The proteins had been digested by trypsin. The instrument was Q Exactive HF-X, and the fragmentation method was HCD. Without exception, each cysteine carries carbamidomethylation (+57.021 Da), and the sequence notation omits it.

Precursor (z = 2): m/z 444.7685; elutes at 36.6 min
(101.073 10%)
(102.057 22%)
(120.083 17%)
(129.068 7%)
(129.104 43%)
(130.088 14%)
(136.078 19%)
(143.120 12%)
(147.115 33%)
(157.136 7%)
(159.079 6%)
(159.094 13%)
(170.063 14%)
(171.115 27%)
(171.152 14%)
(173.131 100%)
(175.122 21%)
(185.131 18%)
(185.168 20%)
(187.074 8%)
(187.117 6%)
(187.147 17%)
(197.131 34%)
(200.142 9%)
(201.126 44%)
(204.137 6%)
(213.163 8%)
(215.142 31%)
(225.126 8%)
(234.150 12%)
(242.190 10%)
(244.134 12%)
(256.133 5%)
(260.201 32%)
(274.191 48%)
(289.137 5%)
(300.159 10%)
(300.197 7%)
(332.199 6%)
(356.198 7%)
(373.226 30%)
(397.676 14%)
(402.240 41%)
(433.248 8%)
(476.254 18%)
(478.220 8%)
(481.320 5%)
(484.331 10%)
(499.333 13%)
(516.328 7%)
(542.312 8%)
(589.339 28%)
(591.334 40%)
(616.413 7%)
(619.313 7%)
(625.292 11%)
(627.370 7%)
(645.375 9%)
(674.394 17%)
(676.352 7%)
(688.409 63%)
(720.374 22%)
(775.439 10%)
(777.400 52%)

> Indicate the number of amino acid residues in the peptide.
Residue count: 8.

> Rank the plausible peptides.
{"TVVISDVR": "95%"}

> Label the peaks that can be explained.
a2 = 173.13 | y1 = 175.12 | b2 = 201.13 | y2 = 274.19 | b3 = 300.20 | y4 = 476.25 | y5 = 589.34 | y6 = 688.41

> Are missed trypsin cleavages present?
None.

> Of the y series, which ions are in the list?
y1, y2, y4, y5 and y6.